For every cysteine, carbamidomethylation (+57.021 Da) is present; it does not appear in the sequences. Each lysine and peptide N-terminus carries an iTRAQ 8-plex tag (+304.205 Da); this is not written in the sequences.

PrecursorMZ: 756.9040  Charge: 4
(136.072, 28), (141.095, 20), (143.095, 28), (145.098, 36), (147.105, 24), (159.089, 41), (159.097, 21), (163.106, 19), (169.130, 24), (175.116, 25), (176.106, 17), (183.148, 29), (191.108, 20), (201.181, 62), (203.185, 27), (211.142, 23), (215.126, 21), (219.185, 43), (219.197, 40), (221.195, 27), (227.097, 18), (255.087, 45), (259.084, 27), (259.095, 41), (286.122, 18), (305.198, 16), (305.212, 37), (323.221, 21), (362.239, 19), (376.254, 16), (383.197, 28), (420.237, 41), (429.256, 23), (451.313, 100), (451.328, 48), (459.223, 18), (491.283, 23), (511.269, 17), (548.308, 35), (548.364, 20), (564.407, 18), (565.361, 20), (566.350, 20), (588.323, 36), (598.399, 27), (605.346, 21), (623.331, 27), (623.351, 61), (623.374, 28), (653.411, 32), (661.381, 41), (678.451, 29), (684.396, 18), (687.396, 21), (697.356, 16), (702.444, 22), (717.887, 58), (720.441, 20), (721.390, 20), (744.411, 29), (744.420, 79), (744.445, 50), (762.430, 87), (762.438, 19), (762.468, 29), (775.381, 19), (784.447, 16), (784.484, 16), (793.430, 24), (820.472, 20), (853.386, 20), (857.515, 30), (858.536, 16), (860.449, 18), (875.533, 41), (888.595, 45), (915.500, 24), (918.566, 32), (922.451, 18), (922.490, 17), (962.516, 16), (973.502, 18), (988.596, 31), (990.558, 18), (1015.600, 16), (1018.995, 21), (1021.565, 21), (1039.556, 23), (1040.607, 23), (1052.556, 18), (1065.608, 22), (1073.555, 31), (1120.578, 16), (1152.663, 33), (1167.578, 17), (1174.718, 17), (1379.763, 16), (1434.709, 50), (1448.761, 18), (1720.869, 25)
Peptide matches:
* DAGITILGEMGLDPGIDHMMAMK (confidence 0.99)
Modifications: only the fixed ones | Precursor mass error: +15.0 ppm | Matched intensity: 24% | Bond coverage: 12 of 22 | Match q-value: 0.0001 | Protein match: Uncharacterized protein (Ahy_A01g001768, A0A445EPD7) | Taxon: Arachis hypogaea | Observed mass: 3023.587 Da | Residues the ladder does not order: G8-L12, P14-I16, H18-M19, M20-M22
Ions assigned: 451.31: y1+ | 784.45: y4+ | 1052.56: y6+ | 1167.58: y7+ | 1434.71: y10+ | 775.38: y11++ | 1019.00: y16++ | 420.24: b1+ | 491.28: b2+ | 548.31: b3+ | 661.38: b4+ | 762.43: b5+ | 988.60: b7+ | 744.42: b5-H2O+ | 857.52: b6-H2O+ | 383.20: int GLDP | 305.21: whole tag

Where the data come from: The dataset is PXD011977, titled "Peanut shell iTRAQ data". Source species: Arachis hypogaea. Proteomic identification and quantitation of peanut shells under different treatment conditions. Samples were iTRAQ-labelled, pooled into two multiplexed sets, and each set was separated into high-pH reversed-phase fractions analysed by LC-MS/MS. The sample: run type: fraction series; material: shell; extract: high-pH reversed-phase peptide fraction; itraq channels: mixed treatment conditions. enzyme=trypsin. Data were collected on TripleTOF 5600.